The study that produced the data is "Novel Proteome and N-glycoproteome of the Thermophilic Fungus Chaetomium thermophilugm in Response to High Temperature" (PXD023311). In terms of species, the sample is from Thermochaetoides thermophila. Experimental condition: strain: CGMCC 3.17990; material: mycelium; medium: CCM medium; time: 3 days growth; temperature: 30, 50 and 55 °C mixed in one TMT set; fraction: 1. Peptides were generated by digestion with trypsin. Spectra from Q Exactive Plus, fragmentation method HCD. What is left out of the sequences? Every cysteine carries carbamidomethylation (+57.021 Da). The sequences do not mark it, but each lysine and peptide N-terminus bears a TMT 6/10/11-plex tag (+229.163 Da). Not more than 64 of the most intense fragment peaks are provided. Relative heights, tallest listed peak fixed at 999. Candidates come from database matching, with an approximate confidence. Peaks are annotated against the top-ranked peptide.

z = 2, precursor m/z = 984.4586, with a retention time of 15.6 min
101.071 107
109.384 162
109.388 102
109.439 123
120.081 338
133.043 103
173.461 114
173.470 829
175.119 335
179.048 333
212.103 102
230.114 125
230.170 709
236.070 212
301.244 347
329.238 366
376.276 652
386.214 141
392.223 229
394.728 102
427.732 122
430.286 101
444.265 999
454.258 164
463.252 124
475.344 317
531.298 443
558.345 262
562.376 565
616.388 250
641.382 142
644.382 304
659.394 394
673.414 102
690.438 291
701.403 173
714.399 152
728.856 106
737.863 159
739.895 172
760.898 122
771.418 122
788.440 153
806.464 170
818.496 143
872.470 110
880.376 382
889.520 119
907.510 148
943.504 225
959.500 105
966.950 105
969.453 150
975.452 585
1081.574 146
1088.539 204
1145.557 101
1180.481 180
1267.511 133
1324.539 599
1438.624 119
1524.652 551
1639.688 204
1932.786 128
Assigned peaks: y1 +R (175.119), y10 (880.376), y14 (1180.481), y15 +S (1267.511), y16 +G (1324.539), y18 +SI (1524.652), y19 +D (1639.688), b1 +V (329.238), b2 +D (444.265), b3 +S (531.298), b4 +I (644.382), b5 +G (701.403), b6 +S (788.440), b9 +GGG (959.500), b10 +E (1088.539), b11 +G (1145.557), a1 (301.244), a4 (616.388), precursor-H2O^2 (975.452), intact tag (230.170)
Suggested sequence: VDSIGSGGGEGSSSGSGGER
Reliability: 99%
Theoretical neutral mass: 1966.9031 Da
Bond coverage: 10 of 19
Residues the ladder does not order: S12-E19